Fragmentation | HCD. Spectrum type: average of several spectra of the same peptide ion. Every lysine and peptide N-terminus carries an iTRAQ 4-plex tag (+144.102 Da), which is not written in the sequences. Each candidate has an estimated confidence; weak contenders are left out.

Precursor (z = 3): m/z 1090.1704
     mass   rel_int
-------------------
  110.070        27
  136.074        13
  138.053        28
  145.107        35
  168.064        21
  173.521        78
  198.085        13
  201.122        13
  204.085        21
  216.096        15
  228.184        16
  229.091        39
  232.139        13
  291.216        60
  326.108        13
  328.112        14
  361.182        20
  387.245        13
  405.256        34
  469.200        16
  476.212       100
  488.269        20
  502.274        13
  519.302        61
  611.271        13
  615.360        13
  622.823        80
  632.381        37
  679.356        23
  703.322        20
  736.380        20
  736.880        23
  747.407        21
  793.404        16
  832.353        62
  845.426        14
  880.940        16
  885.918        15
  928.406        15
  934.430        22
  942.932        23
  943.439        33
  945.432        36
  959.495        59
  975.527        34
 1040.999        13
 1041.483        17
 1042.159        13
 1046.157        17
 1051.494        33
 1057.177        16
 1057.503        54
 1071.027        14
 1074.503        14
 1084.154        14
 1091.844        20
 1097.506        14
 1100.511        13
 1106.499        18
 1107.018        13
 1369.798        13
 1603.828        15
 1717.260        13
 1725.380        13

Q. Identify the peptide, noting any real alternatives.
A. SEDINKPGDINNS[+79.9663]DDVNNPDDINNK
Reliability: 99%

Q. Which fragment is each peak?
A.
ion	m/z
cleaved tag	145.107
NN internal	229.091
b1	232.139
y1	291.216
PDD internal	328.112
b2	361.182
y2-H2O	387.245
y2	405.256
b3	476.212
b6^2+	488.269
y3-NH3	502.274
y3	519.302
PGDINN internal	611.271
y4-NH3	615.360
b9^2+	622.823
y4	632.381
b10^2+	679.356
b5	703.322
b11^2+	736.380
b11^2+ 13C	736.880
y5	747.407
b12^2+	793.404
y6-NH3	845.426
b14^2+	934.430
b15-H3PO4^2+	942.932
b15-H3PO4^2+ 13C	943.439
y7	959.495
b6	975.527
b16^2+	1041.483
precursor-H3PO4^3+	1057.503
precursor-H2O^3+	1084.154
b18-H3PO4^2+	1106.499
b18-H3PO4^2+ 13C	1107.018

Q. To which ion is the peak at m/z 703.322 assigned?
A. That peak, m/z 703.322, is b5: the first 5 residues (SEDIN), charge 1+.

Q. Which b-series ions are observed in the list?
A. b1, b2, b3, b5, b6, b9, b10, b11, b12, b14 and b16.